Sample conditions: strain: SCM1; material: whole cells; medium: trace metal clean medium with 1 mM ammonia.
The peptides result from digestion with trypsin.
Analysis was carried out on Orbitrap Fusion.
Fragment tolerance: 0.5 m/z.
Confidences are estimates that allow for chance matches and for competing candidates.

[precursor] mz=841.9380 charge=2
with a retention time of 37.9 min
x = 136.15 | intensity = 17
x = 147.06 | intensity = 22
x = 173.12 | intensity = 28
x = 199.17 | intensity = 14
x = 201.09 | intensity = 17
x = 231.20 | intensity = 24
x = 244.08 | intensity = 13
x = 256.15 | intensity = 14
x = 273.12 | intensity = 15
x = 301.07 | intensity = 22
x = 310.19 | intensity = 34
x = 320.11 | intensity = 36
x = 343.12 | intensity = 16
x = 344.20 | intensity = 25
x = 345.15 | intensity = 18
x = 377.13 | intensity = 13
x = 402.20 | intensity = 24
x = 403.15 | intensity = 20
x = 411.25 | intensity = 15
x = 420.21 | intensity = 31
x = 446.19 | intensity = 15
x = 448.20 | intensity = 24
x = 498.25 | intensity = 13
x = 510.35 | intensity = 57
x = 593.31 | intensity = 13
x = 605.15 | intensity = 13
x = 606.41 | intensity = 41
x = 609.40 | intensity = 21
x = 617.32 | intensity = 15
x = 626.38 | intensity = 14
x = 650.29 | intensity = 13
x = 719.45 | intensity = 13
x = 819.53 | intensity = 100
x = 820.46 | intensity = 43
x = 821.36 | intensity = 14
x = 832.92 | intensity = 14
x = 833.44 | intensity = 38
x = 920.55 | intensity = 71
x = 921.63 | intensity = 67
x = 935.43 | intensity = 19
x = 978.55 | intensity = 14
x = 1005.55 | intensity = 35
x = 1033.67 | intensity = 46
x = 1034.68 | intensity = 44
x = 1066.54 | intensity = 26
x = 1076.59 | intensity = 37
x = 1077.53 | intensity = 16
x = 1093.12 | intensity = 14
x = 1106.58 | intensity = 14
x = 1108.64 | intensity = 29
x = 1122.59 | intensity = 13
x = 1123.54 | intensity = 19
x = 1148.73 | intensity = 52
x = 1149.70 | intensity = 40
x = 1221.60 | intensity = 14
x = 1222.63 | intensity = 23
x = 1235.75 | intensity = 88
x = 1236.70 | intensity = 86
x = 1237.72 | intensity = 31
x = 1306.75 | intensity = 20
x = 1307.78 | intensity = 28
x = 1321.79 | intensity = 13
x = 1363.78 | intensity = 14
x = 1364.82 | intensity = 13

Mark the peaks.
y7 (819.53), y11 (1235.75), y11 13C (1236.70), y8 (920.55), y4 (510.35), y10 (1148.73), y9 (1033.67), y7 13C (820.46), y10 13C (1149.70), b3 (320.11), y2 (310.19), a5 (420.21), b5 (448.20), y1 (147.06), y5 (609.40), y12 (1306.75), imm Y (136.15), p-H2O++ (832.92), y13 (1363.78), b4 (377.13), y13 13C (1364.82), b7 (650.29)

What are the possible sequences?
  FGDGASDITPIVSLYK (almost certain, 99%)